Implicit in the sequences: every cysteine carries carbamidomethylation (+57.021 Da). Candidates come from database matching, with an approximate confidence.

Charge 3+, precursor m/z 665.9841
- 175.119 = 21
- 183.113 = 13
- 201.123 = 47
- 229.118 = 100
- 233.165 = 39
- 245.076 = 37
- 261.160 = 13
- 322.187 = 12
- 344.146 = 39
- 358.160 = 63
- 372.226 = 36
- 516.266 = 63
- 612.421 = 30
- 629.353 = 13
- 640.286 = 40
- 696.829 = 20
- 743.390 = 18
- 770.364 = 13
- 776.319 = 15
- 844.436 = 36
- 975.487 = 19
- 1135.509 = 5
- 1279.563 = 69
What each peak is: 175.119 -> y1 +R, 322.187 -> y2 +F, 516.266 -> y4 +GH, 629.353 -> y5 +I, 743.390 -> y6 +N, 844.436 -> y7 +T, 975.487 -> y8 +M, 1135.509 -> y9 +C, 1279.563 -> y11 +GS, 640.286 -> y11++, 696.829 -> y12++ +I, 770.364 -> y13++ +F, 229.118 -> b2 +ID, 358.160 -> b3 +E, 201.123 -> a2, 233.165 -> FI-CO internal, 245.076 -> DE internal, 261.160 -> FI internal, 344.146 -> DEV internal
Assignment: IDEVFIGSCMTNIGHFR
Probability: 0.99
Formula: C87H134N24O26S2 | Theoretical neutral mass: 1994.9343 Da | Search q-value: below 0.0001 | Protein: Aconitate hydratase B (acnB, Q88KF1) | Residues: 705-721 | Organism: Pseudomonas putida | Residues whose order the peaks leave open: I1-D2, G7-S8, G14-H15

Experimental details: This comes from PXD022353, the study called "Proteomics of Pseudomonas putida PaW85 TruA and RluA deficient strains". The sample was sourced from Pseudomonas putida KT2440. The study asks how loss of the tRNA pseudouridine synthases TruA or RluA changes the proteome of Pseudomonas putida, in relation to an elevated mutation frequency. Wild-type, truA deletion and rluA deletion strains were grown in three independent cultures each to mid-log phase and compared by label-free whole-cell proteomics. Peptides were produced with trypsin as the protease. Source instrument: LTQ Orbitrap XL.